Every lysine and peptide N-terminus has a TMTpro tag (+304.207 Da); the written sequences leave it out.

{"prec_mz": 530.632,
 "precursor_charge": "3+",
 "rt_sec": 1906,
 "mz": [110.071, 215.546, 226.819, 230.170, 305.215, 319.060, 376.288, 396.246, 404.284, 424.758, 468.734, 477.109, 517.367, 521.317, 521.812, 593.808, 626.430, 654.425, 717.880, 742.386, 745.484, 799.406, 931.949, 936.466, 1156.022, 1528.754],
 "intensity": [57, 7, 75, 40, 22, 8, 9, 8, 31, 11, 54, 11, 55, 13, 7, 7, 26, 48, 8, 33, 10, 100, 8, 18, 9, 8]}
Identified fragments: {"y7": 742.386, "y8": 799.406, "y9": 936.466, "y9++": 468.734, "y11++": 593.808, "b1": 404.284, "b2": 517.367, "b3": 654.425, "b4++": 396.246, "b5++": 424.758, "a1": 376.288, "a3": 626.430, "H immonium": 110.071, "tag ion": 305.215}
First choice: VLHHGPDNAAVR
Certainty: fairly high, 90%
Monoisotopic mass: 1588.8759 Da | Share of listed intensity explained: 70% | Bond coverage: 5 of 11 | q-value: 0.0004 | Stretches of unproven order: P6-R12

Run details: Peptides were produced with trypsin as the protease. The mass spectrometer used for acquisition was Orbitrap Fusion Lumos.